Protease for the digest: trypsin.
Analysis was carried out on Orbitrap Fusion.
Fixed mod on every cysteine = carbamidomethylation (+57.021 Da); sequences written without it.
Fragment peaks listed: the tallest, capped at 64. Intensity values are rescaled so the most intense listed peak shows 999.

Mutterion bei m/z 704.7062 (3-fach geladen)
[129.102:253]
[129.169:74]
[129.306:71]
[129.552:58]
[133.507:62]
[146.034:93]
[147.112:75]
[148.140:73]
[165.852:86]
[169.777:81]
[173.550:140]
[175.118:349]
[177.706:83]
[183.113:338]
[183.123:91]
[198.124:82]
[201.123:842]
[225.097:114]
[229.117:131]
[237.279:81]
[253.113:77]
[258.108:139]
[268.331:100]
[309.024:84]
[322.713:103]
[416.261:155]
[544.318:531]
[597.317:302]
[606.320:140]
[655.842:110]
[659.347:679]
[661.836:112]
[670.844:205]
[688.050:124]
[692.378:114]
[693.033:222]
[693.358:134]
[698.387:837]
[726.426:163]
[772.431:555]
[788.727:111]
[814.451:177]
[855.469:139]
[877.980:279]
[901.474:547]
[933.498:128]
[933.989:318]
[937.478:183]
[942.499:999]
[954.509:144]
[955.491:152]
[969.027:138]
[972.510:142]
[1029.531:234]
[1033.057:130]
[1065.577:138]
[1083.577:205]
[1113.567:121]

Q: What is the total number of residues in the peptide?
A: 17 residues in total.

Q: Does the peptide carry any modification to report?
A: The answer is no.

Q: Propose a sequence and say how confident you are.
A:
- EVEQLRAEKQEIDQQLR: very high

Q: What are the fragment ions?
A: 942.499 = y15(2+) | 201.123 = a2 | 659.347 = y5 | 772.431 = y6 | 901.474 = y7 | 544.318 = y4 | 175.118 = y1 | 933.989 = y15-17(2+) | 597.317 = b10-18(2+) | 877.980 = y14(2+) | 1029.531 = y8 | 1083.577 = b9 | 670.844 = b11(2+) | 937.478 = b8-18 | 416.261 = y3 | 955.491 = b8 | 606.320 = b10(2+) | 258.108 = int(EQ) | 1065.577 = b9-18 | 229.117 = b2 | 933.498 = y15-18(2+) | 661.836 = b11-18(2+)

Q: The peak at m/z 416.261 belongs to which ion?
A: m/z 416.261 is due to y3, that is, the last 3 residues (QLR), charge 1+.

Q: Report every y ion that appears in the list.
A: y1, y3, y4, y5, y6, y7, y8, y14 and y15.